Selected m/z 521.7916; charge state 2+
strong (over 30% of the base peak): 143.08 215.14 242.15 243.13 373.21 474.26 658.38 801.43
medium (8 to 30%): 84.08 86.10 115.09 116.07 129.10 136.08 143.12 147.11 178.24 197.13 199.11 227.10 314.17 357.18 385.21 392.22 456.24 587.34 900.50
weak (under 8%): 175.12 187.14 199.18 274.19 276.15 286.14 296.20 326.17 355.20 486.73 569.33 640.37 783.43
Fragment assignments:
y1 147.11
y2 276.15
y3 373.21
y4 474.26
y5 587.34
y6 658.38
y7 801.43
y8 900.50
b2 143.08
b3 242.15
b4 385.21
b5 456.24
b6 569.33
y1-H2O 129.10
y3-H2O 355.20
y6-H2O 640.37
y7-H2O 783.43
y7-H2O++ 392.22
a2 115.09
internal LT-CO 187.14
internal LT-H2O 197.13
internal TP 199.11
internal LT 215.14
internal PE 227.10
internal VE[Methyl] 243.13
internal AVE[Methyl] 314.17
immonium K-NH3 84.08
immonium L/I 86.10
Peptide call: AAVE[Methyl]ALTPEK
Probability correct: 90%
Precursor mass error: -1.9 ppm
Matched intensity: 88%
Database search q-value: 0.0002

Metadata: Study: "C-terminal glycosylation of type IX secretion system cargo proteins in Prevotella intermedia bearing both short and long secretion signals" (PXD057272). Sample source (organism): Prevotella intermedia ATCC 25611 = DSM 20706. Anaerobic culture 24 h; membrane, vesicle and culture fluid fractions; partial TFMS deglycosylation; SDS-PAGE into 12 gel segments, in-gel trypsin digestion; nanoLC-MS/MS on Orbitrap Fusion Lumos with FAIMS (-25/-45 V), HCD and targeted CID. Experimental condition: strain: ATCC 25611; medium: brain-heart infusion and tryptic soy broth with hemin, vitamin K and cysteine; time: 24 h growth. The peptides come from proteins digested with trypsin. Instrument and fragmentation method: Orbitrap Fusion Lumos, HCD.